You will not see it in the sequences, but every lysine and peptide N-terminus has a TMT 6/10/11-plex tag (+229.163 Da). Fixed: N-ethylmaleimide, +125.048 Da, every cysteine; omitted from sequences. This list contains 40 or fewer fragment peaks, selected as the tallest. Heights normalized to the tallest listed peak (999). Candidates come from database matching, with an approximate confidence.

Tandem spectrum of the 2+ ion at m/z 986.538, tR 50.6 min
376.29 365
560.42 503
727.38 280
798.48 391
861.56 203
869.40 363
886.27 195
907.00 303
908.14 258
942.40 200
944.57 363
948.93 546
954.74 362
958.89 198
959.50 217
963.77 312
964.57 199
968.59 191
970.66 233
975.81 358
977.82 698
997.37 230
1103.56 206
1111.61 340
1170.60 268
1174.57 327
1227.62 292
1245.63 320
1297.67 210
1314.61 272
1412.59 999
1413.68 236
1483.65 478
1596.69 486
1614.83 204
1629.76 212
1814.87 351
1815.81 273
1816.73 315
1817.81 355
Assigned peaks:
| m/z | ion |
|---|---|
| 376.29 | y1+ |
| 560.42 | y3+ |
| 727.38 | b4+ |
| 798.48 | b5+ |
| 861.56 | y6+ |
| 869.40 | b6+ |
| 977.82 | precursor-H2O++ |
| 997.37 | b7+ |
| 1103.56 | y8+ |
| 1111.61 | b8+ |
| 1174.57 | y9+ |
| 1227.62 | y10-H2O+ |
| 1245.63 | y10+ |
| 1297.67 | b10+ |
| 1412.59 | b11+ |
| 1413.68 | b11+ isotope |
| 1483.65 | b12+ |
| 1596.69 | b13+ |
| 1629.76 | y13+ |
Best hit: LGCVAAQNGEDAIK (0.99)
Mods: only the fixed ones; Elemental formula: C79[13C]8H144N20[15N]2O27S; Monoisotopic mass: 1971.0501 Da; Matched intensity: 54%; From protein: Protein kinase C epsilon type (Prkce, P16054); Residues: 650-663; Organism: Mus musculus

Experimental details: The sample derives from Mus musculus. Tissue homogenized with TCEP and iodoacetamide or NEM alkylation, LysC/trypsin digestion, C18 SPE; nanoLC C18 180 min gradient, data-dependent MS/MS on Orbitrap (Fusion/Velos), some experiments with TMT SPS-MS3 quantitation. The enzyme used for digestion was trypsin. Spectra were acquired by CID fragmentation; the instrument was LTQ Orbitrap Velos. Fragment m/z values are accurate only to about 0.5.